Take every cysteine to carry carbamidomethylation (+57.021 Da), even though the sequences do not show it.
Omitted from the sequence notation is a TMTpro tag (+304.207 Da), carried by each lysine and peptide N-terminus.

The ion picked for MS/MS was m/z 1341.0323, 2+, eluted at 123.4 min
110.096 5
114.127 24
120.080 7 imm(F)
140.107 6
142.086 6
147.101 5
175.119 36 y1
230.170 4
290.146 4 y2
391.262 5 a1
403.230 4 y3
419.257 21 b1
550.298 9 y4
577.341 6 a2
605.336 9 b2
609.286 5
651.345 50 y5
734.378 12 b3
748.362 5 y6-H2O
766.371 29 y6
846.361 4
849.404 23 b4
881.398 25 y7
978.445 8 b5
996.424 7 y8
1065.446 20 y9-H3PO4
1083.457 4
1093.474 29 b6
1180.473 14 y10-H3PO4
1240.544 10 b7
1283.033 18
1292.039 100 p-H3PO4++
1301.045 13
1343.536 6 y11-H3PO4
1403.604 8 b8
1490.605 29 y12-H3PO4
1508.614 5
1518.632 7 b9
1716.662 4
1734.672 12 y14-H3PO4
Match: NWEDEDFYDS(ph)DDDTFLDR
Confidence: 0.99
Mods: phosphorylation on S10 | Error: +1.8 ppm | Cleavages seen: 17 of 17 | Protein: Kanadaptin (SLC4A1AP, Q9BWU0) | Protein positions: 403-420 | Species: Homo sapiens | Stretches of unproven order: none

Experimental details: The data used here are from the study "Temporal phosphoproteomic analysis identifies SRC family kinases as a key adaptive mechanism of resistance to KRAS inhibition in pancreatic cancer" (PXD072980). The sample was prepared from Homo sapiens. Recorded for this sample: strain: Panc 04.03; material: pancreatic cancer cells. Enzymatic digestion was performed using trypsin. Mass spectrometer Orbitrap Exploris 480, fragmentation HCD.